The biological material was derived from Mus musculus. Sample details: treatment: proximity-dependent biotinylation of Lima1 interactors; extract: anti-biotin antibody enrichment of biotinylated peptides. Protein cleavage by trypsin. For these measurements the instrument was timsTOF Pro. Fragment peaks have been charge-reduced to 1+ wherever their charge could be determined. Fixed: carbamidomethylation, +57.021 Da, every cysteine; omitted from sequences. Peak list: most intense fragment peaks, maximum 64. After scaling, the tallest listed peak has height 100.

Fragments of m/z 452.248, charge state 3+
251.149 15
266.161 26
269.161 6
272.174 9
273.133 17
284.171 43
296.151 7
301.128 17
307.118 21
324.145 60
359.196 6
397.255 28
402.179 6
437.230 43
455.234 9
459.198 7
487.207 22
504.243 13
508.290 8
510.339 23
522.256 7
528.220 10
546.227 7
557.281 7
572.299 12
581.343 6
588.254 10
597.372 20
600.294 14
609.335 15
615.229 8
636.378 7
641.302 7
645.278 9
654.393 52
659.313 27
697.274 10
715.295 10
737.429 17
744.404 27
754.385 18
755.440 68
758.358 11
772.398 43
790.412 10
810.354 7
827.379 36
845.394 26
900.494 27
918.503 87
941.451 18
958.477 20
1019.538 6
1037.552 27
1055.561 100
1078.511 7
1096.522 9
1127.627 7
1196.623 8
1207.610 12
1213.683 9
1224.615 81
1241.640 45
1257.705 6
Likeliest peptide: IWHYTGSLLHK (prob. 0.99)
Modifications: none | Molecular formula: C65H95N17O15 | Explained intensity: 72% | Cleavages seen: 9 of 10 | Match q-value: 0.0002 | Source protein: Eukaryotic translation initiation factor 2A (Eif2a, Q8BJW6) | Species: Mus musculus | Observed mass: 1353.722 Da | Stretches of unproven order: H10-K11
Peak assignments: {"y(2)+": 284.171, "y(3)+": 397.255, "y(4)+": 510.339, "y(5)+": 597.372, "y(6)+": 654.393, "y(7)+": 755.440, "y(8)+": 918.503, "y(9)+": 1055.561, "y(10)+": 1241.640, "b(3)+": 437.230, "b(4)+": 600.294, "b(6)+": 758.358, "b(7)+": 845.394, "b(8)+": 958.477, "y(2)-H2O+": 266.161, "y(6)-H2O+": 636.378, "y(7)-H2O+": 737.429, "y(8)-H2O+": 900.494, "y(9)-H2O+": 1037.552, "y(10)-NH3+": 1224.615, "b(7)-H2O+": 827.379, "a(2)+": 272.174, "a(4)+": 572.299, "int(LH)": 251.149, "int(HY-CO)": 273.133, "int(WH-CO)": 296.151, "int(HY)": 301.128, "int(WH)": 324.145, "int(HYT)": 402.179, "int(HYTG)": 459.198, "int(WHY)": 487.207, "int(WHYT)": 588.254}